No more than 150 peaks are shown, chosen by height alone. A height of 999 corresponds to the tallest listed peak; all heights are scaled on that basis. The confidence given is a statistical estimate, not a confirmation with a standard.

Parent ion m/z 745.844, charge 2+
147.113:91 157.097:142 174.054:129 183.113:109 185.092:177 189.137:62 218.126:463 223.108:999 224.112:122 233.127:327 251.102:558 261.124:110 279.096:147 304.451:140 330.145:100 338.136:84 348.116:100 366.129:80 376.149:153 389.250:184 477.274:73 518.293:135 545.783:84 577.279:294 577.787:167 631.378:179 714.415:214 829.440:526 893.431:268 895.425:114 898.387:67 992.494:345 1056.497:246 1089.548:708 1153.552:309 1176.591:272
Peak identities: y(1)+ +R[Methyl] (189.137); y(3)+ +SI (389.250); y(4)+ +E (518.293); y(5)+ +L (631.378); y(7)+ +DM[Oxidation] (893.431); y(8)+ +Y (1056.497); y(9)+ +P (1153.552); y(9)++ (577.279); b(2)+ +SY (251.102); b(3)+ +S (338.136); y(6)-CH4SO+ (714.415); y(7)-CH4SO+ (829.440); y(9)-CH4SO+ (1089.548); y(10)-CH4SO+ (1176.591); a(2)+ (223.108); internal-SP-CO (157.097); internal-SP (185.092); internal-PY-CO (233.127); internal-PY (261.124); internal-YD (279.096); internal-PYD (376.149); a(2)+ 13C (224.112)
Proposed sequence: SYSPYDM[Oxidation]LESIR[Methyl] 85% or other 15%
PTMs: oxidation on M7 and methylation on R12 | Calculated mass: 1489.6759 Da | Explained intensity: 75% | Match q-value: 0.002 | Residues the ladder does not order: S1-Y2, D6-M7, S10-I11

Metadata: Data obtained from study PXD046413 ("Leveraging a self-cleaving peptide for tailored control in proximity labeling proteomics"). Sample: Homo sapiens. Conditions of this sample: material: cells; extract: streptavidin pull-down of biotinylated proteins. Peptides were generated by digestion with trypsin. Note that the instrument was Q Exactive HF. Note that fragments of known charge are reported as if singly charged.